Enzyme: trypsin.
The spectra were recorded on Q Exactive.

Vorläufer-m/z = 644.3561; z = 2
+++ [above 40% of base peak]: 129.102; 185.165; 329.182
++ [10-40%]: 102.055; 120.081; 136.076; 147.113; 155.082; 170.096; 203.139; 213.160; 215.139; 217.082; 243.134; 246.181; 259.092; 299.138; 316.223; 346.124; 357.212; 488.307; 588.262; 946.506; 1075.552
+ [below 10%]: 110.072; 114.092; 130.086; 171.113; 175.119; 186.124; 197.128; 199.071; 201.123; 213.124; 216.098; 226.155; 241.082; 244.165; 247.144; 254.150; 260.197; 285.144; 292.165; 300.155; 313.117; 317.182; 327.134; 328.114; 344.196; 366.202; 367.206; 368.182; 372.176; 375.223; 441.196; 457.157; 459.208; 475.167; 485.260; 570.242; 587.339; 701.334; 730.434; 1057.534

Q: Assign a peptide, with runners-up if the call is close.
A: VIESEEIIEVK - high

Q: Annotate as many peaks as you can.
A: 185.165 (a2), 129.102 (y1-H2O), 213.160 (b2), 147.113 (y1), 246.181 (y2), 1075.552 (y9), 488.307 (y4), 357.212 (y3-H2O), 346.124 (ESE internal), 102.055 (Imm-E), 946.506 (y8), 328.114 (ESE-H2O internal), 475.167 (ESEE internal), 130.086 (y1-NH3), 375.223 (y3), 459.208 (IESE internal), 730.434 (y6), 372.176 (EEI internal), 485.260 (EEII internal), 1057.534 (y9-H2O)

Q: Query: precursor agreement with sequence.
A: The computed m/z is 644.3558; the error is therefore +0.5 ppm.

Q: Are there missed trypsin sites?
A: No missed cleavages.